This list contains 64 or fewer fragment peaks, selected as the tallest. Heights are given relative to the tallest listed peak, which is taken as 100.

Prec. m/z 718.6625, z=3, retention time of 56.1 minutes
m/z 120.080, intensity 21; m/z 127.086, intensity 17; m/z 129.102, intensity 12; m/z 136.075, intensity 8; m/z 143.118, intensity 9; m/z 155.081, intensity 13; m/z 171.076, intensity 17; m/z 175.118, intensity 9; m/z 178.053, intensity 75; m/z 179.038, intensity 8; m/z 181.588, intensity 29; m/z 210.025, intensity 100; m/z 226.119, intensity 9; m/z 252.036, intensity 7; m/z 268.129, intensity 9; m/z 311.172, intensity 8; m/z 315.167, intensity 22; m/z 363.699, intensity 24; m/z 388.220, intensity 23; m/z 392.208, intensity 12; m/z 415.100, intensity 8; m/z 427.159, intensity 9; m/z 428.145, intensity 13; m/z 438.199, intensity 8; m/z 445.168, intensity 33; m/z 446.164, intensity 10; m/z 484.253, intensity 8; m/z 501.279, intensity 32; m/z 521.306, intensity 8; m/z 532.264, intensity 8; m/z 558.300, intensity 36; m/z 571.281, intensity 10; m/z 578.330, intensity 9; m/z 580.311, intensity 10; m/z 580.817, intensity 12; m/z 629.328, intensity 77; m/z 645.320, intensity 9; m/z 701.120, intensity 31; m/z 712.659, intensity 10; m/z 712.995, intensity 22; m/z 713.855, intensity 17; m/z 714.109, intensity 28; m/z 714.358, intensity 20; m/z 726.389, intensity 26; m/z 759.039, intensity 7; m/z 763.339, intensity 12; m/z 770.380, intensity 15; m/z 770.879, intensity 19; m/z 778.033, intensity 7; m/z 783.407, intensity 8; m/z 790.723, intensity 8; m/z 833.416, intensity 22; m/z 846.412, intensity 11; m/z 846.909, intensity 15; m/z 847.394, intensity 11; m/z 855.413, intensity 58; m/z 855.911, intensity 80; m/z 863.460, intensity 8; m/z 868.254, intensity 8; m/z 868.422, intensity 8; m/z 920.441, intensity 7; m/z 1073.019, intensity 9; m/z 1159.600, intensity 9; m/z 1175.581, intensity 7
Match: GSDGQP[+15.9949]GPP[+15.9949]GPP[+15.9949]GTAGFPGSP[+15.9949]GAK, 15%; alternatively GSDGQP[+15.9949]GP[+15.9949]PGPP[+15.9949]GTAGFPGSP[+15.9949]GAK, 15%
Too few site-determining ions to place the modification firmly.
Neutral mass: 2152.966 Da
What each peak is (first sequence):
y19^2+ isotope 855.911
y7 629.328
y19^2+ 855.413
b5 445.168
y4 388.220
y9 833.416
y7^2+ 315.167
precursor-17^3+ 712.995
F immonium 120.080
y17^2+ isotope 770.879
y19-18^2+ isotope 846.909
y17^2+ 770.380
b5-17 428.145
y1-18 129.102
y19-18^2+ 846.412
precursor-18^3+ 712.659
P[+15.9949]GP internal 268.129
b5-18 427.159
P[+15.9949]GPP[+15.9949]G internal 438.199
y13 1175.581

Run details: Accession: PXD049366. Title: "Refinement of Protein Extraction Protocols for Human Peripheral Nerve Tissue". The sample comes from Homo sapiens. Conditions of this sample: material: sural nerve tissue, fresh frozen; extract: RIPA buffer then 8 M urea, Bullet Blender; dose: 600 µg tissue. Digest: trypsin. Mass spectrometer: Orbitrap Eclipse. Fragmentation method: HCD.